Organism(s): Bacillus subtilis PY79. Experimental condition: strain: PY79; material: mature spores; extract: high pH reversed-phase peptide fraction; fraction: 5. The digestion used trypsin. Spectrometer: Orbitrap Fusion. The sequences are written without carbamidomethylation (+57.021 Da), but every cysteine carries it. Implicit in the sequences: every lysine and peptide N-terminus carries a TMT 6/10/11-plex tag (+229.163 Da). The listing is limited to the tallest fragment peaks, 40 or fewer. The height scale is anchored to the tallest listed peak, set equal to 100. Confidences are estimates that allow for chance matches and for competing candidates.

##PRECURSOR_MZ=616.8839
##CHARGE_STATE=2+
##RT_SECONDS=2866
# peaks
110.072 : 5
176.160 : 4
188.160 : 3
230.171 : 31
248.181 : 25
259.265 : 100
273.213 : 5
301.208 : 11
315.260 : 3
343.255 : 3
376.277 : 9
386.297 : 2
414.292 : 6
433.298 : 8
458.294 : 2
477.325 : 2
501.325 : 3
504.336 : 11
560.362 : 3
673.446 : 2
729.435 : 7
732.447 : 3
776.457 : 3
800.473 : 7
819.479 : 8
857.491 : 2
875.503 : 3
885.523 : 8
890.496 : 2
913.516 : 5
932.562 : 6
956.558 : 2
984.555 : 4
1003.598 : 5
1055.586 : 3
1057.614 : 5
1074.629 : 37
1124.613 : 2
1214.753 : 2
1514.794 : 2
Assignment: ALSDIAGK - 99%
Modifications: only the fixed ones; Explained intensity: 34%; Cleavages seen: 6 of 7; Protein: 5'-methylthioadenosine/S-adenosylhomocysteine nucleosidase (mtnN, O32028); Protein's organism: Bacillus subtilis; Stretches of unproven order: D4-I5
Annotated peaks:
230.171  intact tag
273.213  a1
301.208  b1
376.277  y1
386.297  a2
414.292  b2
433.298  y2
501.325  b3
504.336  y3
729.435  b5
732.447  y5
800.473  b6
819.479  y6
857.491  b7
932.562  y7